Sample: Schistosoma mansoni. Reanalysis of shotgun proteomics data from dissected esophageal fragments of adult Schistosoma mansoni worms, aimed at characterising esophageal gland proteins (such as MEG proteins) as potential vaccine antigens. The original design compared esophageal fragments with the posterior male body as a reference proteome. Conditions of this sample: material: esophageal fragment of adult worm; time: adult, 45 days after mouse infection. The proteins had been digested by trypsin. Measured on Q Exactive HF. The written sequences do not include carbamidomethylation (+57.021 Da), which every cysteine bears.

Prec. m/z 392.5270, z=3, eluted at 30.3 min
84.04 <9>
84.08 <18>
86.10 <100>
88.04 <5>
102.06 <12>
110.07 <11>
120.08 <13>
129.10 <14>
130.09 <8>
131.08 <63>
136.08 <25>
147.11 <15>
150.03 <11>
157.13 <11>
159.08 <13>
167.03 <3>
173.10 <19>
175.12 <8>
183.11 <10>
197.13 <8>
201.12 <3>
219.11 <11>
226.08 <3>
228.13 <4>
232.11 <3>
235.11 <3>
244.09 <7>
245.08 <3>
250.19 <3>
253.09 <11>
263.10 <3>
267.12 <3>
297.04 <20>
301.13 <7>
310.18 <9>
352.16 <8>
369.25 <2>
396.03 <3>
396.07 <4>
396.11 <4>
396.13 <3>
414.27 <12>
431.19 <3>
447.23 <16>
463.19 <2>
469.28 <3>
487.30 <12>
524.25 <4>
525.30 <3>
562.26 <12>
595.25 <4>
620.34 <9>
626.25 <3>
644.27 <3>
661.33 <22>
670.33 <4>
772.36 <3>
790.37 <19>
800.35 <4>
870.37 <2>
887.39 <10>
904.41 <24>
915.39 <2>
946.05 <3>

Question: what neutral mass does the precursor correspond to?
With 1.00728 as the proton mass, (m/z − 1.00728) × 3 = 1174.559 Da.

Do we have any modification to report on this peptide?
No, nothing to report.

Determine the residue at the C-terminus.
Lysine, i.e. K.

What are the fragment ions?
84.04: imm. E-H2O | 84.08: imm. K-NH3 | 86.10: imm. L/I | 88.04: imm. D | 102.06: imm. E | 110.07: imm. H | 129.10: y1-H2O | 130.09: y1-NH3 | 131.08: a2 | 136.08: imm. Y | 147.11: y1 | 159.08: b2 | 226.08: internal-NE-H2O | 228.13: internal-LN | 244.09: internal-NE | 253.09: internal-DH | 301.13: internal-HY | 310.18: y2 | 352.16: internal-VDH | 447.23: y3 | 562.26: y4 | 661.33: y5 | 772.36: y6-H2O | 790.37: y6 | 887.39: y7-NH3 | 904.41: y7

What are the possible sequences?
* SALNEVDHYK | secure, 99%

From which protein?
Centromere protein F (A0A3Q0KEB6), residues 672 to 681 (other genes whose proteins hold it: 2).

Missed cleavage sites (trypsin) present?
It has none.